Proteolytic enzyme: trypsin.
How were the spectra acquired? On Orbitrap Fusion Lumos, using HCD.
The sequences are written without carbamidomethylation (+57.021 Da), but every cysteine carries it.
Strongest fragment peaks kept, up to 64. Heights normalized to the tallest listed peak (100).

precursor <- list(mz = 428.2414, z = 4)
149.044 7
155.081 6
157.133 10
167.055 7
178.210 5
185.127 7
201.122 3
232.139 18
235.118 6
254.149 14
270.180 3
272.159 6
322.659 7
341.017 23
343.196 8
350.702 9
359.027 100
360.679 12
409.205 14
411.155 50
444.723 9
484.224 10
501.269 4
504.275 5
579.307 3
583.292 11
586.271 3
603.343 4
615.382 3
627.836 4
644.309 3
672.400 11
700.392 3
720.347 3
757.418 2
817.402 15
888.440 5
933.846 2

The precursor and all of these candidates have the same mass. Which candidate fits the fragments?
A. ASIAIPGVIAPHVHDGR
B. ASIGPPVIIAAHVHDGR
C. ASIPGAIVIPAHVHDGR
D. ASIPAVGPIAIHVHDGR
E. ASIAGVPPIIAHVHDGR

A fits best. The b and y ion matches total 14 for A, 6 for B, 9 for C, 6 for D and 7 for E.

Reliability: confident
Fragment annotation: {"232.139": "y2", "484.224": "y4", "583.292": "y5", "720.347": "y6", "360.679": "y6++", "817.402": "y7", "409.205": "y7++", "888.440": "y8", "444.723": "y8++", "501.269": "y9++", "579.307": "y11++", "627.836": "y12++", "272.159": "b3", "343.196": "b4", "254.149": "b3-H2O", "270.180": "internal GVI", "586.271": "internal PHVHD"}